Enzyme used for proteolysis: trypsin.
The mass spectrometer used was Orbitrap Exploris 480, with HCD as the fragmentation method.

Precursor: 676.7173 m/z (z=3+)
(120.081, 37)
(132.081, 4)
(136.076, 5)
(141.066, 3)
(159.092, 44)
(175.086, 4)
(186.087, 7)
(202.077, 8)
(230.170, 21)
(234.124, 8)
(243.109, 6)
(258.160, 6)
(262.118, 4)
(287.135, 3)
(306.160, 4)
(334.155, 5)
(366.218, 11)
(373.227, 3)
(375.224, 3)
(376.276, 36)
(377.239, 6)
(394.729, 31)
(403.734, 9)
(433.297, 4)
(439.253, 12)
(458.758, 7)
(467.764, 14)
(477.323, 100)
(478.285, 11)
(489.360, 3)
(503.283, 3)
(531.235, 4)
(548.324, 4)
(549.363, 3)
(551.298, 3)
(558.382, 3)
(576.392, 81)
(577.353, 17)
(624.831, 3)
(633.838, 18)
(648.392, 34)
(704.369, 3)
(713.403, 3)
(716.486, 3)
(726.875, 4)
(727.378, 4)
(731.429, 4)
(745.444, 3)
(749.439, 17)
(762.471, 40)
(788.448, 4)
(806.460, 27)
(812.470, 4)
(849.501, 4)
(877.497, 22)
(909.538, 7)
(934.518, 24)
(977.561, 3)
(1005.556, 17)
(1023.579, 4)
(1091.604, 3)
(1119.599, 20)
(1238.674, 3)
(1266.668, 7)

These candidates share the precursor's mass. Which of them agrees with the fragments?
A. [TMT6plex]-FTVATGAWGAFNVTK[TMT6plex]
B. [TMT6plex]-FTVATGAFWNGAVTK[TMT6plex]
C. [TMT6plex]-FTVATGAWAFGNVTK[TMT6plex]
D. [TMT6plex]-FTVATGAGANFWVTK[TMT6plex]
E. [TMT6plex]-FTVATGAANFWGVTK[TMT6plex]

D
Match counts for b and y ions: 10 for A, 10 for B, 10 for C, 17 for D and 10 for E.

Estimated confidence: very high
What each peak is:
120.08 → immonium F
159.09 → immonium W
186.09 → internal-AN
230.17 → whole tag
234.12 → internal-NF-CO
243.11 → internal-GAN
262.12 → internal-NF
287.14 → internal-TGAG
306.16 → internal-FW-CO
334.16 → internal-FW
373.23 → y4-NH3 2+
376.28 → y1
377.24 → b1
477.32 → y2
478.29 → b2
549.36 → a3
558.38 → y3-H2O
576.39 → y3
577.35 → b3
648.39 → b4
731.43 → b5-H2O
745.44 → y4-NH3
749.44 → b5
762.47 → y4
788.45 → b6-H2O
806.46 → b6
849.50 → a7
877.50 → b7
909.54 → y5
934.52 → b8
977.56 → a9
1005.56 → b9
1023.58 → y6
1091.60 → a10
1119.60 → b10
1238.67 → a11
1266.67 → b11